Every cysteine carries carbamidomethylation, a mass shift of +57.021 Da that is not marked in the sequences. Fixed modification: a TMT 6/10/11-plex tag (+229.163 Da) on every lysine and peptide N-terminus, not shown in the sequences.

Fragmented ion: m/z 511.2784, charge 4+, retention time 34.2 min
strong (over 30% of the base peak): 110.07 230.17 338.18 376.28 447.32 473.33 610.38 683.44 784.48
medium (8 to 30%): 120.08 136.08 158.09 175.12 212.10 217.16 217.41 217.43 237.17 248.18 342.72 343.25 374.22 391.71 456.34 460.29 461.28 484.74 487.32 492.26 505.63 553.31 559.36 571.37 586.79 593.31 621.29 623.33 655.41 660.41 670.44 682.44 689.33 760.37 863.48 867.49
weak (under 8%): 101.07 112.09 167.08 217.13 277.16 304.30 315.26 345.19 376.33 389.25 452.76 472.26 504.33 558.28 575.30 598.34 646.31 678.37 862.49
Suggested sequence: WHQTADFGSVPNPK
Confidence: 0.99
Chemical formula: C88[13C]8H142N22[15N]2O25
Calculated mass: 2041.0787 Da
Precursor mass error: +2.8 ppm
Explained intensity: 34%
Bonds covered: 8 of 13
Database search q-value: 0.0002
Source protein: Sialate O-acetylesterase (Siae, P82450)
Observed mass: 2041.084 Da
Order not shown by the fragments: W1-H2, Q3-T4, A5-D6, S9-V10, P11-N12
Matched peaks: 110.07 (Imm-H), 376.28 (y1+), 473.33 (y2+), 230.17 (tag ion), 484.74 (b6++), 621.29 (b9-H2O++), 120.08 (Imm-F), 586.79 (b8++), 237.17 (y2++), 553.31 (b2+), 391.71 (b4++), 342.72 (y4++), 101.07 (Imm-Q), 558.28 (b7++)
Probably co-isolated: EQDSALTVATLR (3+, m/z 511.62): 175.12 (y1+), 389.25 (y3+), 460.29 (y4+), 559.36 (y5+), 660.41 (y6+), 689.33 (b4+), 760.37 (b5+)

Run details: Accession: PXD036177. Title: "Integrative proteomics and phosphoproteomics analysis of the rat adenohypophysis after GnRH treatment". Sampled organism(s): Rattus norvegicus. Sample conditions: material: adenohypophysis; multiplexed conditions: negative control and GnRH (gonadorelin) treated. Digest: trypsin. How were the spectra acquired? On Q Exactive HF, using HCD.